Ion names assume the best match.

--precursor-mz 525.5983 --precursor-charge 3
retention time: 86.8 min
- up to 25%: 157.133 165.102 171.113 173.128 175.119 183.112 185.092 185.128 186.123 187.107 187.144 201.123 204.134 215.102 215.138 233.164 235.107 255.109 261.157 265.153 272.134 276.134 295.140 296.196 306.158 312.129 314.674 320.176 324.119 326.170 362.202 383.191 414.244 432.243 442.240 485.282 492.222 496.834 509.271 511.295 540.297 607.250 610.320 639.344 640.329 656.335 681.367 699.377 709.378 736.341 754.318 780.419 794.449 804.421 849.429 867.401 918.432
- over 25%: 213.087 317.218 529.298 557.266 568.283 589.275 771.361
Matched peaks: 204.134 [y2 +GK], 317.218 [y3 +L], 432.243 [y4 +D], 529.298 [y5 +P], 265.153 [y5++], 804.421 [y7 +FQ], 272.134 [b2 +DR], 442.240 [b4 +GI], 557.266 [b5 +D], 656.335 [b6 +V], 771.361 [b7 +D], 918.432 [b8 +F], 186.123 [y2-H2O], 187.107 [y2-NH3], 639.344 [y6-H2O], 640.329 [y6-NH3], 320.176 [y6-H2O++], 255.109 [b2-NH3], 312.129 [b3-NH3], 414.244 [a4], 171.113 [int(GI)], 185.092 [int(PD-CO)], 213.087 [int(PD)], 215.102 [int(DV)], 276.134 [int(FQ)], 326.170 [int(PDL)], 383.191 [int(PDLG)]
Rank 1: DRGIDVDFQPDLGK
Reliability: very high
Molecular formula: C68H107N19O24
Calculated mass: 1573.7736 Da
Precursor error: -0.4 ppm
Intensity explained: 60%
Bonds covered: 10 of 13
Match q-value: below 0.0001
Protein: D-3-phosphoglycerate dehydrogenase (serA, Q5LN57)
Organism: Ruegeria pomeroyi
Precursor neutral mass: 1573.773 Da
Order not fixed by the main ion series: D1-R2, G3-I4, G13-K14

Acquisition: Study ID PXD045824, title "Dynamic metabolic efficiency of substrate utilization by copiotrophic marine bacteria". Species listed for the study: Alteromonas macleodii and Ruegeria pomeroyi DSS-3. Conditions of this sample: strain: DSS-3; material: cells; medium: acetate. The proteins underwent trypsin digestion. The peptides were measured on Orbitrap Fusion.